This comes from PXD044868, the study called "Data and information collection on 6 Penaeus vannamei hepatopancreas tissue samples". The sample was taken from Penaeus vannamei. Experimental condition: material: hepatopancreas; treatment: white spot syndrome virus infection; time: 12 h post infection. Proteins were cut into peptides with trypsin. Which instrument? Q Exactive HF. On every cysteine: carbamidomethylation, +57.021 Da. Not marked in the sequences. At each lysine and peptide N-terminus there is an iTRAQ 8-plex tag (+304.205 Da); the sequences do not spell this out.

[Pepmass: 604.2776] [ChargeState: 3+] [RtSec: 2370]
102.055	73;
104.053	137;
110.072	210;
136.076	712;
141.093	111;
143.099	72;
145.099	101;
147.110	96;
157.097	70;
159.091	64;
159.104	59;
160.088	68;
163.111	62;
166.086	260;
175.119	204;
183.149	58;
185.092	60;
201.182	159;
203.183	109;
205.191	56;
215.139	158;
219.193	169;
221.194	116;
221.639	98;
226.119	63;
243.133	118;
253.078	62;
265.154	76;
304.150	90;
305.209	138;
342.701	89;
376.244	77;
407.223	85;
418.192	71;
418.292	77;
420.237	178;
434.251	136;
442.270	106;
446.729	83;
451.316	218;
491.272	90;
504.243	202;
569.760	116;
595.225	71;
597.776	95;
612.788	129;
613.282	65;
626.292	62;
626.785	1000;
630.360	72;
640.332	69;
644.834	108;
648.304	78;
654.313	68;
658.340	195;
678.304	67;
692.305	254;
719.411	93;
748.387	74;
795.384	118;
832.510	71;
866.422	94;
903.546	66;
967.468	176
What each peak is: 626.785: b8++ | 136.076: immonium Y | 166.086: y1 | 692.305: b9++ | 110.072: immonium H | 504.243: b6++ | 658.340: b3 | 305.209: whole tag | 104.053: immonium M | 434.251: b1 | 569.760: b7++ | 446.729: b5++ | 265.154: y2 | 102.055: immonium E | 595.225: internal-PHDMN | 640.332: b3-H2O
Proposed sequence: ESHPHDMNMYVF (prob. 0.99)
Modified residues: only the fixed ones
Chemical formula: C73[13C]7H115N20[15N]O23S2
Mass error: -0.6 ppm
Cleavages seen: 9 of 11
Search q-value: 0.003
Observed mass: 1809.811 Da
Order not fixed by the main ion series: S2-H3, P4-H5